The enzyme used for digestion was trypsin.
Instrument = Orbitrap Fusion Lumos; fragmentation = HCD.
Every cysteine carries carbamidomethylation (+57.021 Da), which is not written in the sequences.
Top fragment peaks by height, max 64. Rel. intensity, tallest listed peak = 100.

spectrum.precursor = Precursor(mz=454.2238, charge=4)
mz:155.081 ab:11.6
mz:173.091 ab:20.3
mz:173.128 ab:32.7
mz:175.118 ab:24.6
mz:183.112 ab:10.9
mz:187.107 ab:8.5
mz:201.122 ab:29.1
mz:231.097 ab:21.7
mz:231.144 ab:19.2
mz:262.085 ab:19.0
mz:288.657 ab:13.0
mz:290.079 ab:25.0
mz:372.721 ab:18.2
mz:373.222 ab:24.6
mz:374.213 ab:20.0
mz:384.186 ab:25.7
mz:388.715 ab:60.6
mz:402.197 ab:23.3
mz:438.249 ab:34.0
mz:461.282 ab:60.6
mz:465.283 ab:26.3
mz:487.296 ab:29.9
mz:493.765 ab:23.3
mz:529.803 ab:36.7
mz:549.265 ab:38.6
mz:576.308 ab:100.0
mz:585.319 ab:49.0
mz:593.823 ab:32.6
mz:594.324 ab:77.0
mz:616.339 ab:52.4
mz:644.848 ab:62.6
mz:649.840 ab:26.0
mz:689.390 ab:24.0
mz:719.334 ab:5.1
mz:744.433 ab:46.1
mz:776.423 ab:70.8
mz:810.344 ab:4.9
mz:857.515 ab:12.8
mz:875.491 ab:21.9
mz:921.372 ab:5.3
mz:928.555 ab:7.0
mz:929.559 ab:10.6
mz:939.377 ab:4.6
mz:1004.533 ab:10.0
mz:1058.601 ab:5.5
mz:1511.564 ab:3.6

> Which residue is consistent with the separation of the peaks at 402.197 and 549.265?
Delta = 147.068; match: phenylalanine (F) (residue mass 147.068).

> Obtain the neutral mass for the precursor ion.
Evaluating 4 × (m/z − 1.00728) gives 1812.866 Da.

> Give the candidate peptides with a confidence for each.
KGDTFTCEVSIDGTKR
Match probability: 0.99

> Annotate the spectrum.
173.128 internal-SI-28 | 175.118 y1 | 183.112 internal-SI-18 | 187.107 internal-VS | 201.122 internal-SI | 231.144 y4^2+ | 262.085 internal-TC | 288.657 y5^2+ | 290.079 internal-CE | 384.186 b4-18 | 388.715 y7^2+ | 402.197 b4 | 438.249 y8^2+ | 461.282 y4 | 493.765 y9-18^2+ | 549.265 b5 | 576.308 y5 | 689.390 y6 | 776.423 y7 | 810.344 b7 | 875.491 y8 | 921.372 b8-18 | 939.377 b8 | 1004.533 y9
Probably co-isolated: ATEEAIKELQAR, charge 3, m/z 453.58; its peaks: 173.091 b2 | 374.213 y3 | 487.296 y4 | 616.339 y5 | 744.433 y6 | 857.515 y7 | 928.555 y8